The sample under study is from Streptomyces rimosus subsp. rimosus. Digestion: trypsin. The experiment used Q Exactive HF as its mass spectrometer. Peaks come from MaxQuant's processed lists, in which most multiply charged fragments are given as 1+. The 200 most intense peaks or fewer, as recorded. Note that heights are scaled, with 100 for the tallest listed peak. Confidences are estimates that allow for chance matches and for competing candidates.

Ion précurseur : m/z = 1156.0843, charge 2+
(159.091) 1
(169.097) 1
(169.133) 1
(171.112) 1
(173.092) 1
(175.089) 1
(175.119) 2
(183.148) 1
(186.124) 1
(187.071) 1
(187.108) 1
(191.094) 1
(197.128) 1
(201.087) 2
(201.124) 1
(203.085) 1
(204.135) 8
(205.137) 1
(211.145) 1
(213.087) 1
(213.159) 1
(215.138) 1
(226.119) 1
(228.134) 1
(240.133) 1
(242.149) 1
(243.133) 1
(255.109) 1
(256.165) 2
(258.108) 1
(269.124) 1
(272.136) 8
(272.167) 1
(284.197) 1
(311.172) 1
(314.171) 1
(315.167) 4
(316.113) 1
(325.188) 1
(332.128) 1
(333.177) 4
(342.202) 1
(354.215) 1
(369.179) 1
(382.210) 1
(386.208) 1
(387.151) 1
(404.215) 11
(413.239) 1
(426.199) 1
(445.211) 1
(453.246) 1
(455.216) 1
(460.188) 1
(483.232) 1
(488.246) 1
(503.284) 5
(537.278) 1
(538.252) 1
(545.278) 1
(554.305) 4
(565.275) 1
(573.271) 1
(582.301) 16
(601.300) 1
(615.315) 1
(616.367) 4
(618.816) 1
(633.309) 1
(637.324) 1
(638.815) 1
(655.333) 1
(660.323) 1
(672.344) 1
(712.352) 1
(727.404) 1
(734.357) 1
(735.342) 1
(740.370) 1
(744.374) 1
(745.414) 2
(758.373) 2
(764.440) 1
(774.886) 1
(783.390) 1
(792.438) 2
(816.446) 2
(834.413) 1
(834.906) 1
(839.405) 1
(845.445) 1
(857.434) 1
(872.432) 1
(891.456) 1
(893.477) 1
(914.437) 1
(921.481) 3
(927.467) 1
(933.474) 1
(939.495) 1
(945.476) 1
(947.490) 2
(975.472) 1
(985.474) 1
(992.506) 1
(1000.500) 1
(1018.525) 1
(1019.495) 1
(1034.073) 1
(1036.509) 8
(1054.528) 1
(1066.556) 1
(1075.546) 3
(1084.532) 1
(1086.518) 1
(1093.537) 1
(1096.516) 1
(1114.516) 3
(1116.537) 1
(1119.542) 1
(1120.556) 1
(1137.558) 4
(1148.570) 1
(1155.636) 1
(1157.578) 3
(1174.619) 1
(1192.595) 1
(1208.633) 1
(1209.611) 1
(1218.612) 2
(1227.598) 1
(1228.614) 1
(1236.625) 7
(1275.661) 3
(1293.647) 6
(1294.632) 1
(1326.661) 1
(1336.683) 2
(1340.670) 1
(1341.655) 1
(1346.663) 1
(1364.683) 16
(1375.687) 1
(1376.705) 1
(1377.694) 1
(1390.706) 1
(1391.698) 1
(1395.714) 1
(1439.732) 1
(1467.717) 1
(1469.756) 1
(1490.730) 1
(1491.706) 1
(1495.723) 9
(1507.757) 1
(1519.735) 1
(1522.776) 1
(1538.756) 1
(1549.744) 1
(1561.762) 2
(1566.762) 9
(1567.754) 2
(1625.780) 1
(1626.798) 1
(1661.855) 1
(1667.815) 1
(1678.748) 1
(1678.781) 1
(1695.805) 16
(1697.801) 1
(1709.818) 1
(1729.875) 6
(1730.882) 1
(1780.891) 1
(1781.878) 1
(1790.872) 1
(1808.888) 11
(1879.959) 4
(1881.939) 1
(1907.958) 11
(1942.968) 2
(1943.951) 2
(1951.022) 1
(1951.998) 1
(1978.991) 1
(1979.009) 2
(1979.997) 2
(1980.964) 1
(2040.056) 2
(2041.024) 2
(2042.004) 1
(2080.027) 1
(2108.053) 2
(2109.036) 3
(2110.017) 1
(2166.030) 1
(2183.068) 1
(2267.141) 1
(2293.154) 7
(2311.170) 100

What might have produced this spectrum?
RDPNVPIEDTVGAMAELVAEGK
Posterior probability: 99%

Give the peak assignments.
- precursor, 2311.17
- b13, 1364.68
- b5, 582.30
- b16, 1695.81
- b18, 1907.96
- y4, 404.22
- b17, 1808.89
- b15, 1566.76
- b14, 1495.72
- b2, 272.14
- y2, 204.14
- b9, 1036.51
- b11, 1236.63
- b12, 1293.65
- y17, 1729.88
- y5, 503.28
- a5, 554.31
- y3, 333.18
- b10, 1137.56
- y3-H2O, 315.17
- y6, 616.37
- a18, 1879.96
- y13, 1275.66
- b8, 921.48
- y11, 1075.55
- y8, 816.45
- b19, 1979.01
- b20, 2108.05
- b19 isotope, 1980.00
- y19, 1942.97
- b7, 792.44
- y7, 745.41
- b11-H2O, 1218.61
- b15 isotope, 1567.75
- y9, 947.49
- a13, 1336.68
- int AE, 201.09
- b17-H2O, 1790.87
- b4, 483.23
- int MAE, 332.13
- b16-NH3, 1678.78
- b15-NH3, 1549.74
- a16, 1667.82
- y2-H2O, 186.12
- int PI, 211.15
- y17 isotope, 1730.88
- a11, 1208.63
- y15, 1519.74
- b13-H2O, 1346.66
- int MAEL, 445.21
- int AEL, 314.17
- a17, 1780.89
- int PIEDTV, 655.33
- int PIED, 455.22
- b16-H2O++, 839.41
- int LV, 213.16
- int VA, 171.11
- int PNV, 311.17
- int PI-CO, 183.15
- int AELV, 413.24
- int IE-CO, 215.14
- int LVA, 284.20
- int AEG, 258.11
- y4-H2O, 386.21
- y2 isotope, 205.14
- y2-NH3, 187.11
- y10, 1018.53
- b12-NH3++, 638.82
- int AE-CO, 173.09
- b10-H2O, 1119.54
- b2-NH3, 255.11
- int ELV, 342.20
- int DPNV, 426.20
- int VGA, 228.13
- int DP, 213.09
- int VP-CO, 169.13
- int EG, 187.07
- b11++, 618.82
- a7, 764.44
- b5-NH3, 565.28
- b20++, 1054.53
- int VP, 197.13
- int TV, 201.12
- int AM, 203.09
- b15-H2O++, 774.89
- y7-H2O, 727.40
- y12, 1174.62
- b18-H2O++, 945.48
- int AM-CO, 175.09
- int IE, 243.13

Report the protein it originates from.
General stress protein 69 (yhdN9, A0ABY3ZC57), residues 136 to 157.

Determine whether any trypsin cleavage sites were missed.
Total missed: 1 (after R1).

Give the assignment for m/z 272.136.
The peak at m/z 272.136 is assigned to b2, which represents the first 2 residues (RD), charge 1+.

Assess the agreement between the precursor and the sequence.
Calc. m/z 1156.0836, error +0.6 ppm.